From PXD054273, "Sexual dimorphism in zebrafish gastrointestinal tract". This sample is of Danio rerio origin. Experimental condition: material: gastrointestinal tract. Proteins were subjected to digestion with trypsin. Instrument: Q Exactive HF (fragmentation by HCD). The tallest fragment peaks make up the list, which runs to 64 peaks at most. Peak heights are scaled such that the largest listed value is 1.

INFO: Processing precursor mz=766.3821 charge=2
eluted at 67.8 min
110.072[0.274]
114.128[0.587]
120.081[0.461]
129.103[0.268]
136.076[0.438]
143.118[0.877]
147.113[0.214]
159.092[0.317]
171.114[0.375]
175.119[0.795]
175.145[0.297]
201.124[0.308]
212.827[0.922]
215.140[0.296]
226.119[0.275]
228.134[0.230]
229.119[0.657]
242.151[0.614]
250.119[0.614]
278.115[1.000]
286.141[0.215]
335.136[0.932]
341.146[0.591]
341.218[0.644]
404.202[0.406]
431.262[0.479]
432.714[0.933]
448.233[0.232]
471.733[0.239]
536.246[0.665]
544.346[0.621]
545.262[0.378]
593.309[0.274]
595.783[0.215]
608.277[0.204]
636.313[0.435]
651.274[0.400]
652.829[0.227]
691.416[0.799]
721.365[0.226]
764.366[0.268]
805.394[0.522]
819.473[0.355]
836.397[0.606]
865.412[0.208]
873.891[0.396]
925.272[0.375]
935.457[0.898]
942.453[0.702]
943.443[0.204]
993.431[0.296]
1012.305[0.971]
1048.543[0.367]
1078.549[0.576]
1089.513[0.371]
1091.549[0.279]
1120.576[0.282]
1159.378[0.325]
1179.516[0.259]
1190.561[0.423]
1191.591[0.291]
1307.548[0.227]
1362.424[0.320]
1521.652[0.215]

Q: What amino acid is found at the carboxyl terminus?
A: R (arginine).

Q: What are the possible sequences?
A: VEITFHDEIC[+57.0215]LR (0.99)

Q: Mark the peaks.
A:
175.119  y1
942.453  y7
536.246  y8-H2O²⁺
229.119  b2
805.394  y6
120.081  immonium F
1190.561  y9
545.262  y8²⁺
1089.513  y8
201.124  a2
110.072  immonium H
471.733  y7²⁺
448.233  y3
595.783  y9²⁺

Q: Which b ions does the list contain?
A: b2.